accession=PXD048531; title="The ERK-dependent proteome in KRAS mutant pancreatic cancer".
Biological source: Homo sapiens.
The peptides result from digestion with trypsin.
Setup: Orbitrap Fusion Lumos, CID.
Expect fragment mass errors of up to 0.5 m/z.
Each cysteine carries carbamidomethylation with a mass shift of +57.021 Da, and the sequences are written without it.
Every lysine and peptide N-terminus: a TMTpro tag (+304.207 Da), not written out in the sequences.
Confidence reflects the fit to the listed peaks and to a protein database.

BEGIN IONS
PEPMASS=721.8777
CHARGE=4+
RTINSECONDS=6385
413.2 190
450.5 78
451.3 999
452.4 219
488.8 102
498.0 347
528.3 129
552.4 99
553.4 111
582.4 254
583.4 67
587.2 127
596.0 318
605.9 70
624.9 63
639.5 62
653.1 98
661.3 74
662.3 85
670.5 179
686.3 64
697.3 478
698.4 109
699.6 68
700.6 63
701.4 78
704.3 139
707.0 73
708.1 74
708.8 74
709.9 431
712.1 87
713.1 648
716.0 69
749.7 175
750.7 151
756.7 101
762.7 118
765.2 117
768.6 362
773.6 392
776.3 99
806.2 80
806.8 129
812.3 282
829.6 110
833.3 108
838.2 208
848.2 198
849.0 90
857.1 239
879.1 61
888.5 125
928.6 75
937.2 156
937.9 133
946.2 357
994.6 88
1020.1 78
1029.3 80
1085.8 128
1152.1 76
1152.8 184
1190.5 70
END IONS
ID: EDLNGPFLNQLETDPSLDMK
ID confidence: 99%
Modifications: only the fixed ones
Molecular formula: C114[13C]14H204N26[15N]4O42S
Precursor mass error: -0.1 ppm
Intensity explained: 47%
Cleavages seen: 11 of 19
Protein match: Serine/arginine repetitive matrix protein 2 (SRRM2, Q9UQ35)
Residues: 1353-1372
Observed mass: 2883.482 Da
Stretches of unproven order: E1-L3, P6-L8, N9-L11, P15-L17
Matched peaks: 451.3 [y1]; 452.4 [y1 13C]; 498.0 [y6++]; 582.4 [y2]; 583.4 [y2 13C]; 596.0 [b8++]; 605.9 [y8++]; 662.3 [b3]; 670.5 [y9++]; 697.3 [y3]; 698.4 [y3 13C]; 773.6 [b11++]; 776.3 [b4]; 833.3 [b5]; 838.2 [b12++]; 848.2 [y12++]; 888.5 [b13++]; 937.2 [b14-H2O++]; 946.2 [b14++]; 994.6 [y6 or b15++]; 1152.1 [b18++]; 1190.5 [b8]